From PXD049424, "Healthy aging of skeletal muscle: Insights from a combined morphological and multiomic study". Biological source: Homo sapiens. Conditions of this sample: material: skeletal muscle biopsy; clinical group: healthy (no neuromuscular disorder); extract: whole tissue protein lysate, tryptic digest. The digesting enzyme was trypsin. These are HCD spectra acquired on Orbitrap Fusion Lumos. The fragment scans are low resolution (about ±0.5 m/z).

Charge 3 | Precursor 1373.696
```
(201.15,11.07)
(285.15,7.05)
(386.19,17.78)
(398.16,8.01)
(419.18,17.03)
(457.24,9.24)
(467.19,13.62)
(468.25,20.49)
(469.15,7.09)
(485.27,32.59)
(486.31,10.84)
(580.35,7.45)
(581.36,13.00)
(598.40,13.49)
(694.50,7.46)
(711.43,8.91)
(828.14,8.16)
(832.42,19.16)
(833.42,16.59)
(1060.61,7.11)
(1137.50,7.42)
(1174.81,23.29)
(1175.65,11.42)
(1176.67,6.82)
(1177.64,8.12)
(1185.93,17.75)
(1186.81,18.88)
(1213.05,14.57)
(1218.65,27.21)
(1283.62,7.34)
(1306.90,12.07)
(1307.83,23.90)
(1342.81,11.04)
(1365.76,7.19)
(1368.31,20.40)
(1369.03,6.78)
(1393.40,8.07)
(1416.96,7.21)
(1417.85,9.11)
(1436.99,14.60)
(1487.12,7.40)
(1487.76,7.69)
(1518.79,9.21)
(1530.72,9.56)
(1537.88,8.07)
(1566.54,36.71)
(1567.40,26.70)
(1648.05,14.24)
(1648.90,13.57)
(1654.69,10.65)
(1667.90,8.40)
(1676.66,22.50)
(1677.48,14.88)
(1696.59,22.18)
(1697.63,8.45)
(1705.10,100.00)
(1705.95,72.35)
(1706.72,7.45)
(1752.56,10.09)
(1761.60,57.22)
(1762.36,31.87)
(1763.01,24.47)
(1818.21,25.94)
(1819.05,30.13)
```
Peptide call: SLANVILGGYGTTSTAGGKPMEISGTHTEIN(+0.98)LDNAIDMIR, 75%
Peak assignments:
- 419.18: y3
- 832.42: y7
- 1060.61: y9
- 1518.79: y13
- 1137.50: y20^2+
- 1185.93: y21^2+
- 1393.40: y26^2+
- 1436.99: y27^2+
- 1487.12: y28^2+
- 1537.88: y29^2+
- 1566.54: y30^2+
- 1648.05: y31^2+
- 1676.66: y32^2+
- 1705.10: y33^2+
- 1761.60: y34^2+
- 1174.81: y34^3+
- 1818.21: y35^2+
- 1283.62: y37^3+
- 201.15: b2
- 386.19: b4
- 485.27: b5
- 598.40: b6
- 711.43: b7
- 1530.72: b31^2+
- 1752.56: y34-H2O^2+
- 467.19: b5-H2O
- 468.25: b5-NH3
- 580.35: b6-H2O
- 581.36: b6-NH3
- 694.50: b7-NH3
- 457.24: a5
- 1342.81: y25^2+ or b28-H2O^2+
- 1417.85: y12 or b15-H2O
- 469.15: b5-NH3 isotope
- 486.31: b5 isotope